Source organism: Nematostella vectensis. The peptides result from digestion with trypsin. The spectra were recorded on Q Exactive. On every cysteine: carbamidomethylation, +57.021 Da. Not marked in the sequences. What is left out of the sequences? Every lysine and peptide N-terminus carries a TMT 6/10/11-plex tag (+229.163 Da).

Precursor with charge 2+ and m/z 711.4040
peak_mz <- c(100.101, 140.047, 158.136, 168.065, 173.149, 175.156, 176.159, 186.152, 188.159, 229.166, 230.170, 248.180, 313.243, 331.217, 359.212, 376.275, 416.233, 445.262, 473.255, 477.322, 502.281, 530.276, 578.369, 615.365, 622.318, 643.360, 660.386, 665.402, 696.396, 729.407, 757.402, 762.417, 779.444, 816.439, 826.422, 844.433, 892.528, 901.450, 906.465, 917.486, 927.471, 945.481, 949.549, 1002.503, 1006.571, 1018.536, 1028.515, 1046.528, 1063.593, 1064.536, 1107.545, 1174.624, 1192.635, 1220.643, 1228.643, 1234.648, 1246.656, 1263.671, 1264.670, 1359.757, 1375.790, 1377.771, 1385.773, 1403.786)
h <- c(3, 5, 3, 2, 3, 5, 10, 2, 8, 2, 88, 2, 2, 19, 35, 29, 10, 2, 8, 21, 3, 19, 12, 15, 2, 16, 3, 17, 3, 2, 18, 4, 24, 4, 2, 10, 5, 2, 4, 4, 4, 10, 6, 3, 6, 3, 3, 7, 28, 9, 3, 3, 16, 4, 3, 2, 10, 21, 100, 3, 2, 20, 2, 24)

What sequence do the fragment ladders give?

The precursor appears at m/z 711.4040 with charge 2+; its neutral mass is 1420.793 Da.

Reading the y ions from the C-terminus, with water plus a proton (19.018) as the start:
y1 376.275: +357.257 = K(+229.16)
y2 477.322: +101.047 = T
y3 578.369: +101.047 = T
y4 665.402: +87.033 = S
y5 779.444: +114.042 = N
y6 892.528: +113.084 = L/I
y7 949.549: +57.021 = G
y8 1006.571: +57.022 = G
y9 1063.593: +57.022 = G
Beyond the last y ion, up to the whole peptide (MH+): 358.21 = E with the terminal +229.16

b-ion ladder, read starting at the N-terminus, from a single proton (1.007):
b1 359.212: +358.205 = E with the terminal +229.16
b2 416.233: +57.021 = G
b3 473.255: +57.022 = G
b4 530.276: +57.021 = G
b5 643.360: +113.084 = L/I
b6 757.402: +114.042 = N
b7 844.433: +87.031 = S
b8 945.481: +101.048 = T
b9 1046.528: +101.047 = T
Remaining mass between the last b ion and MH+ - H2O: 357.26 = K(+229.16)

The matched peptide reads EGGGINSTTK and has a calculated mass of 1420.793 Da. Caveat: nothing in these steps tells L from I.

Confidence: very strong
Peaks accounted for:
mz,ion
376.275,y1
477.322,y2
578.369,y3
665.402,y4
779.444,y5
892.528,y6
949.549,y7
1006.571,y8
1063.593,y9
359.212,b1
416.233,b2
473.255,b3
530.276,b4
643.360,b5
757.402,b6
844.433,b7
945.481,b8
1046.528,b9
762.417,y5-NH3
826.422,b7-H2O
927.471,b8-H2O
1028.515,b9-H2O
331.217,a1
445.262,a3
502.281,a4
615.365,a5
729.407,a6
816.439,a7
917.486,a8
1018.536,a9
230.170,cleaved tag